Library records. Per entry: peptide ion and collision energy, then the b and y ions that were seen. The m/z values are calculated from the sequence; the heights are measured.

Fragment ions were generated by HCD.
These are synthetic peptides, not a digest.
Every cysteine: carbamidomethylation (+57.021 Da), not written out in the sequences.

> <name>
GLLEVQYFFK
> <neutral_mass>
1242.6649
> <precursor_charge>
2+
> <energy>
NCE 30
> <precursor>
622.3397
m/z & Rel. Int. & label \\
147.113 & 15 & y1 \\
171.113 & 40 & b2 \\
284.197 & 27 & b3 \\
294.181 & 18 & y2 \\
413.239 & 7 & b4 \\
441.250 & 19 & y3 \\
537.287 & 9 & y8++ \\
604.313 & 27 & y4 \\
732.372 & 37 & y5 \\
831.440 & 86 & y6 \\
960.483 & 100 & y7 \\
1073.567 & 42 & y8 \\
$$$$

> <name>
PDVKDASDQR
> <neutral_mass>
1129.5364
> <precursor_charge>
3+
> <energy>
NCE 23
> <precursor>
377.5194
m/z & Rel. Int. & label \\
175.119 & 5 & y1 \\
209.606 & 1 & y3++ \\
213.087 & 17 & b2 \\
220.629 & 2 & b4++ \\
253.122 & 7 & y4++ \\
278.142 & 17 & b5++ \\
288.640 & 1 & y5++ \\
303.178 & 74 & y2 \\
312.155 & 5 & b3 \\
313.661 & 19 & b6++ \\
346.154 & 1 & y6++ \\
357.177 & 5 & b7++ \\
410.201 & 24 & y7++ \\
414.690 & 51 & b8++ \\
418.204 & 16 & y3 \\
440.250 & 2 & b4 \\
459.736 & 39 & y8++ \\
505.237 & 30 & y4 \\
517.249 & 100 & y9++ \\
555.277 & 3 & b5 \\
576.274 & 16 & y5 \\
626.314 & 2 & b6 \\
691.301 & 19 & y6 \\
819.396 & 4 & y7 \\
$$$$

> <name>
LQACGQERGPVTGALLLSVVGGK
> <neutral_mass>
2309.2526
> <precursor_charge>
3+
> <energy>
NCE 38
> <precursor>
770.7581
m/z & Rel. Int. & label \\
147.113 & 20 & y1 \\
204.134 & 30 & y2 \\
242.150 & 100 & b2 \\
261.156 & 88 & y3 \\
313.187 & 22 & b3 \\
360.224 & 67 & y4 \\
459.293 & 19 & y5 \\
500.735 & 5 & b9++ \\
546.325 & 40 & y6 \\
649.320 & 32 & b12++ \\
659.409 & 35 & y7 \\
713.349 & 8 & b14++ \\
772.493 & 20 & y8 \\
885.577 & 9 & y9 \\
919.528 & 11 & y19++ \\
999.544 & 13 & y20++ \\
1000.463 & 22 & b9 \\
1013.635 & 9 & y11 \\
1035.062 & 25 & y21++ \\
1114.683 & 5 & y12 \\
1297.632 & 11 & b12 \\
1425.690 & 4 & b14 \\
$$$$

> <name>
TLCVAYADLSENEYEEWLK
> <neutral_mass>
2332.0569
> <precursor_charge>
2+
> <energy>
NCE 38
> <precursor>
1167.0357
m/z & Rel. Int. & label \\
147.113 & 21 & y1 \\
215.139 & 57 & b2 \\
260.197 & 30 & y2 \\
375.170 & 100 & b3 \\
446.276 & 44 & y3 \\
474.238 & 19 & b4 \\
545.275 & 13 & b5 \\
575.319 & 40 & y4 \\
704.361 & 28 & y5 \\
708.339 & 4 & b6 \\
867.425 & 28 & y6 \\
894.403 & 2 & b8 \\
996.467 & 8 & y7 \\
1110.510 & 14 & y8 \\
1239.553 & 7 & y9 \\
1326.585 & 21 & y10 \\
1439.669 & 10 & y11 \\
1554.696 & 7 & y12 \\
1625.733 & 8 & y13 \\
1788.796 & 2 & y14 \\
$$$$

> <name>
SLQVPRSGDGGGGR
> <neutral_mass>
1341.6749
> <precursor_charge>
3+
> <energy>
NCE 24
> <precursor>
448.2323
m/z & Rel. Int. & label \\
175.119 & 1 & y1 \\
201.123 & 11 & b2 \\
202.106 & 1 & y5++ \\
289.162 & 1 & y3 \\
329.182 & 8 & b3 \\
346.183 & 1 & y4 \\
403.205 & 4 & y5 \\
409.697 & 1 & y9++ \\
428.250 & 1 & b4 \\
458.223 & 48 & y10++ \\
507.757 & 38 & y11++ \\
518.232 & 1 & y6 \\
571.787 & 100 & y12++ \\
628.329 & 1 & y13++ \\
662.285 & 1 & y8 \\
$$$$

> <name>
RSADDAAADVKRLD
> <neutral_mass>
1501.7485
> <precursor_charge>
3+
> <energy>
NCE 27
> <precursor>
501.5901
m/z & Rel. Int. & label \\
134.045 & 2 & y1 \\
247.129 & 2 & y2 \\
266.166 & 4 & y4++ \\
273.119 & 3 & b5++ \\
308.638 & 14 & b6++ \\
315.178 & 1 & b3 \\
315.700 & 100 & y5++ \\
344.156 & 22 & b7++ \\
373.214 & 30 & y6++ \\
379.675 & 9 & b8++ \\
403.230 & 15 & y3 \\
408.732 & 53 & y7++ \\
430.204 & 12 & b4 \\
437.188 & 5 & b9++ \\
444.251 & 27 & y8++ \\
479.769 & 34 & y9++ \\
486.723 & 1 & b10++ \\
531.325 & 54 & y4 \\
537.283 & 10 & y10++ \\
545.231 & 60 & b5 \\
616.269 & 82 & b6 \\
628.821 & 5 & b12++ \\
630.393 & 29 & y5 \\
673.831 & 4 & y13++ \\
687.306 & 67 & b7 \\
745.420 & 52 & y6 \\
758.343 & 14 & b8 \\
816.457 & 36 & y7 \\
873.370 & 55 & b9 \\
887.495 & 7 & y8 \\
972.438 & 4 & b10 \\
$$$$